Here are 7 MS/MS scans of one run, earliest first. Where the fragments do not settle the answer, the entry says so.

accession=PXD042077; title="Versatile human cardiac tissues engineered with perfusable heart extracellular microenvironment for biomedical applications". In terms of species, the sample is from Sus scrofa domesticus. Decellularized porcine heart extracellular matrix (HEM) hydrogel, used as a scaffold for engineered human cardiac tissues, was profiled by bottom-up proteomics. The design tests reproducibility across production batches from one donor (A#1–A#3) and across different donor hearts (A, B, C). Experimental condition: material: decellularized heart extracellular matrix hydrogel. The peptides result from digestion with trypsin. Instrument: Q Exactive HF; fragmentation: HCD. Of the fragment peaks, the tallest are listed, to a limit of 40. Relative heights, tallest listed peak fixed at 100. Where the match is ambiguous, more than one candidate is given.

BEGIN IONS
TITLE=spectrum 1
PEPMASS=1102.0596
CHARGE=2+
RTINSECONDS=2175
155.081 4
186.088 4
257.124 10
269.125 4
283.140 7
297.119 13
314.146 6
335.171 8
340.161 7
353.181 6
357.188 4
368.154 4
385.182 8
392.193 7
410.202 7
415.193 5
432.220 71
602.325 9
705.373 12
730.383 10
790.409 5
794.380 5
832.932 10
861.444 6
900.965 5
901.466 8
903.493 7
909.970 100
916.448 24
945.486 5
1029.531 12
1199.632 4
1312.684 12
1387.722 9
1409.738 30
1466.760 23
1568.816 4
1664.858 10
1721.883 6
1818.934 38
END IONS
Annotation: 155.081 (internal PG); 186.088 (internal QG); 257.124 (b3); 283.140 (internal GAPG); 297.119 (b4-NH3); 314.146 (b4); 353.181 (internal PGPT); 357.188 (a5); 368.154 (b5-NH3); 385.182 (b5); 410.202 (internal PGPTG); 415.193 (y4-NH3); 432.220 (y4); 602.325 (y6); 705.373 (y14 2+); 730.383 (y7); 794.380 (b10); 832.932 (y17 2+); 861.444 (y18 2+); 900.965 (y19-H2O 2+); 901.466 (y19-H2O 2+ isotope); 909.970 (y19 2+); 916.448 (y9); 945.486 (y20 2+); 1029.531 (y10); 1199.632 (y12); 1312.684 (y13); 1409.738 (y14); 1466.760 (y15); 1664.858 (y17); 1721.883 (y18); 1818.934 (y19)
Sequence: GAQGAPGPTGPP[Oxidation]GLIGEQGIP[Oxidation]GSR [75%]

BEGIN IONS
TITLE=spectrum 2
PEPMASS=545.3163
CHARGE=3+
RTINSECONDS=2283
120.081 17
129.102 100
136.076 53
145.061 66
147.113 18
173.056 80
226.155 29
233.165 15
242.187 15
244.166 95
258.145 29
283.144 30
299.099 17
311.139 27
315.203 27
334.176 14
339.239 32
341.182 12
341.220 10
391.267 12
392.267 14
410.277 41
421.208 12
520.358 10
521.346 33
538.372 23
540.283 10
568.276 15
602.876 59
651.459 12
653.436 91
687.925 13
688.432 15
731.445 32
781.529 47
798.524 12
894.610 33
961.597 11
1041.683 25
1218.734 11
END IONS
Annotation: 120.081 (immonium F); 129.102 (y1-H2O); 136.076 (immonium Y); 145.061 (a1); 147.113 (y1); 173.056 (b1); 226.155 (y2-H2O); 242.187 (internal IK); 244.166 (y2); 258.145 (internal SGL); 283.144 (internal YF-CO); 299.099 (b3-H2O); 311.139 (internal YF); 315.203 (y3); 334.176 (internal GLY); 339.239 (internal IKP); 391.267 (y7 2+); 410.277 (internal PLKA); 421.208 (internal SGLY); 521.346 (y9 2+); 602.876 (y10 2+); 653.436 (y6); 687.925 (y12 2+); 688.432 (y12 2+ isotope); 731.445 (y13 2+); 781.529 (y7); 894.610 (y8); 1041.683 (y9)
Sequence: [Carbamyl]-ESGLYFIKPLKAPK [90%]
Precursor mass error: +1.9 ppm

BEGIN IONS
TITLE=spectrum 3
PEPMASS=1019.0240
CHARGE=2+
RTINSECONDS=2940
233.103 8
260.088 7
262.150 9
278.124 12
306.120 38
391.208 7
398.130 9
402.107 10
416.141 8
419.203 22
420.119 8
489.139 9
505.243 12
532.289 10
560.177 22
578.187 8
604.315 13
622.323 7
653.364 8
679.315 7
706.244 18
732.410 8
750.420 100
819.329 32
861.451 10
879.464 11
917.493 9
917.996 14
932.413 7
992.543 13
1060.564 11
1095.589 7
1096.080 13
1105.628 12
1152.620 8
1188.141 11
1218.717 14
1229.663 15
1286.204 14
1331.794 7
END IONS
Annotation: 260.088 (b2); 402.107 (b3-H2O); 420.119 (b3); 489.139 (b4-H2O); 505.243 (internal PPYF); 560.177 (b5-H2O); 578.187 (b5); 604.315 (internal PPYFV); 653.364 (y5); 706.244 (b6); 750.420 (y6); 819.329 (b7); 861.451 (y7-H2O); 879.464 (y7); 932.413 (b8); 992.543 (y8); 1105.628 (y9); 1218.717 (y10); 1331.794 (y11)
Sequence: [Carbamidomethyl]-DSC[Carbamidomethyl]SAQILILEPPYFVK [75%]

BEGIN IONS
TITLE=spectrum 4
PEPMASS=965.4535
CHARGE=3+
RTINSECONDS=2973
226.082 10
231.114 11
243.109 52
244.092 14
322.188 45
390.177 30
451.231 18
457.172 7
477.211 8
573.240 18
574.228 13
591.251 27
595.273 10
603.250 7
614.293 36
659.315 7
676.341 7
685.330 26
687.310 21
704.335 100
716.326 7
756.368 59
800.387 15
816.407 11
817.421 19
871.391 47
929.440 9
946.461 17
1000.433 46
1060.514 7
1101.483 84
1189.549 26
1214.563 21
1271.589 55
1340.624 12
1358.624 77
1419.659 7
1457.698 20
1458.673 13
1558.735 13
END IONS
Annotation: 226.082 (b2-NH3); 243.109 (b2); 244.092 (internal EN); 322.188 (y2); 390.177 (b3); 451.231 (y3); 477.211 (b4); 573.240 (b5-H2O); 574.228 (b5-NH3); 591.251 (b5); 614.293 (y4); 676.341 (a6); 685.330 (y5); 687.310 (b6-NH3); 704.335 (b6); 756.368 (y6); 800.387 (b7-NH3); 817.421 (b7); 871.391 (y7); 929.440 (b8-NH3); 946.461 (b8); 1000.433 (y8); 1060.514 (b9); 1101.483 (y9); 1189.549 (b10); 1214.563 (y10); 1271.589 (y11); 1340.624 (y12-H2O); 1358.624 (y12); 1419.659 (b12-H2O); 1457.698 (y13); 1558.735 (y14)
Sequence: [Carbamidomethyl]-ANFSNILENEFTVSGLTEDAAYEFR [50%]

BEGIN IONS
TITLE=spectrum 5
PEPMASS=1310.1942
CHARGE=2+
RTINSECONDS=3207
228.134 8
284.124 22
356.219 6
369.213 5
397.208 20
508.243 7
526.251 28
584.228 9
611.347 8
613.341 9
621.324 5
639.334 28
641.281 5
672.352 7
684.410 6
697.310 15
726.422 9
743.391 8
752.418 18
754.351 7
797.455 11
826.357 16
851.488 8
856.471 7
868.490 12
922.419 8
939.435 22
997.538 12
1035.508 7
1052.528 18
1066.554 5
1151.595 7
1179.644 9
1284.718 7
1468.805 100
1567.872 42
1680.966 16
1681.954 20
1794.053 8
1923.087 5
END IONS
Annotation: 284.124 (internal ADP); 356.219 (internal LEL); 397.208 (internal PGEL); 526.251 (internal PGELE); 584.228 (b6); 639.334 (internal PGELEL); 672.352 (y6); 697.310 (b7); 743.391 (y7); 826.357 (b8); 856.471 (y8); 922.419 (b9-NH3); 939.435 (b9); 1035.508 (b10-NH3); 1052.528 (b10); 1151.595 (b11); 1284.718 (y12); 1468.805 (y14); 1567.872 (y15); 1680.966 (y16); 1794.053 (y17); 1923.087 (y18)
Sequence: NADPGELELIVPSPAFILAAES[Formyl]LPK [35%]

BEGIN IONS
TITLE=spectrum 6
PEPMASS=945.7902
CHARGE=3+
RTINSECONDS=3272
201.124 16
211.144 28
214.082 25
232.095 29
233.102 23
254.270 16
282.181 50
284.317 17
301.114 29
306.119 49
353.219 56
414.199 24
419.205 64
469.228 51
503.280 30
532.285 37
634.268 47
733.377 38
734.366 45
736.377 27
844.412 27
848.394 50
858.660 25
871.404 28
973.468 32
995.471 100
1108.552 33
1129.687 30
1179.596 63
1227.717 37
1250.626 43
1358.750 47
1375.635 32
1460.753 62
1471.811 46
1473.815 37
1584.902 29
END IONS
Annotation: 201.124 (internal SL); 211.144 (internal PL); 214.082 (b2-H2O); 232.095 (b2); 282.181 (internal PIA); 301.114 (b3-H2O); 353.219 (internal PIAA); 414.199 (b4-H2O); 469.228 (internal PLEE); 503.280 (y4); 634.268 (b6); 733.377 (y6); 844.412 (b8); 848.394 (y7); 995.471 (y8); 1108.552 (y9); 1179.596 (y10); 1250.626 (y11); 1460.753 (y13)
Sequence: [Carbamidomethyl]-SSSLSDPLEEWSPIAAIFDTENLEK [35%]

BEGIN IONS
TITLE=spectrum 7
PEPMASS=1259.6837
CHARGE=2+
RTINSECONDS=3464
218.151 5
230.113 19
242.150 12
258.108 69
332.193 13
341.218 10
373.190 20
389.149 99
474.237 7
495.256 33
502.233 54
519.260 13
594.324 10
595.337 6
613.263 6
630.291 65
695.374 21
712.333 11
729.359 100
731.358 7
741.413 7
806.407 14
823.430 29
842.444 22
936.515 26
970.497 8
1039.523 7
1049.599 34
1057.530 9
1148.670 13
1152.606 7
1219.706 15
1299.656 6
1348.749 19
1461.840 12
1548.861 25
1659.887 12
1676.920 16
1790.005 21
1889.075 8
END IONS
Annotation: 218.151 (y2); 230.113 (a2); 242.150 (internal LQ); 258.108 (b2); 332.193 (y3); 341.218 (internal LQV); 373.190 (internal MLQ); 389.149 (b3); 474.237 (a4); 495.256 (y4); 502.233 (b4); 594.324 (y5); 613.263 (b5-NH3); 630.291 (b5); 695.374 (y6); 712.333 (b6-NH3); 729.359 (b6); 806.407 (y7-NH3); 823.430 (y7); 842.444 (b7); 936.515 (y8); 970.497 (b8); 1039.523 (b9-H2O); 1049.599 (y9); 1057.530 (b9); 1148.670 (y10); 1152.606 (b10-H2O); 1219.706 (y11); 1299.656 (b11); 1348.749 (y12); 1461.840 (y13); 1548.861 (y14); 1659.887 (y15-NH3); 1676.920 (y15); 1790.005 (y16); 1889.075 (y17)
Sequence: [Carbamidomethyl]-AEMLQVLQSLEAVLIQTVYNAK [75%]